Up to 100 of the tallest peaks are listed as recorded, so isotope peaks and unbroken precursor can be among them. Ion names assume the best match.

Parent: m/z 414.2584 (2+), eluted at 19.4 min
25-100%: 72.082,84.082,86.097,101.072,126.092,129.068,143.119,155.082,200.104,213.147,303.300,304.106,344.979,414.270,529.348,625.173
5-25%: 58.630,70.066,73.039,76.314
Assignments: 529.348 (y4), 129.068 (b2 +GA), 200.104 (b3 +A), 101.072 (a2), 72.082 (imm V), 86.097 (imm L/I), 126.092 (imm K(ac)-NH3), 143.119 (imm K(ac))
What it could be: {"GAAVIK(+42.01)AR": "strong"}
Mods: acetylation on K6
Elemental formula: C36H66N12O10
Theoretical neutral mass: 826.5025 Da
Explained intensity: 44%
Bond coverage: 3 of 7
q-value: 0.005

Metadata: Sampled organism(s): Mus musculus. The digesting enzyme was trypsin. Instrument of acquisition: Q Exactive HF.